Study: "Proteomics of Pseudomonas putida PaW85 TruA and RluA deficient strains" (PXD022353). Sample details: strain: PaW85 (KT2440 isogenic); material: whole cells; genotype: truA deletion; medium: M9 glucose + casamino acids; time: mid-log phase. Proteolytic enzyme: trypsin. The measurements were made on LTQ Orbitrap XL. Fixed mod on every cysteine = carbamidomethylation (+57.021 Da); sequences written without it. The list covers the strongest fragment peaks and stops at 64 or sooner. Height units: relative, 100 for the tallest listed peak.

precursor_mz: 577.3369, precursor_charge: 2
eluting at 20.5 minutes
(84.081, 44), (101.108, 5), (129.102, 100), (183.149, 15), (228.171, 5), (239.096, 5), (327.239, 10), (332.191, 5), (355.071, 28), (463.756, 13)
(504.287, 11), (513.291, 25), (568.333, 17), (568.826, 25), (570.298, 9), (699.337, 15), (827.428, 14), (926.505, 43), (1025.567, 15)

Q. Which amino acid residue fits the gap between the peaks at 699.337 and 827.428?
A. gap=128.091; residue=lysine (K); residue mass=128.095

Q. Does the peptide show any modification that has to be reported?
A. Negative.

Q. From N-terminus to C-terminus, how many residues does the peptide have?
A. A total of 10 residues.

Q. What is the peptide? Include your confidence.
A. KVVKEHTGQK (confidence 0.99)

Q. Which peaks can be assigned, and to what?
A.
immonium K-NH3	84.081
a1	101.108
y1-H2O	129.102
b2	228.171
b3	327.239
y3	332.191
y8++	463.756
b9++	504.287
y9++	513.291
precursor-H2O++	568.333
precursor-NH3++	568.826
y5	570.298
y6	699.337
y7	827.428
y8	926.505
y9	1025.567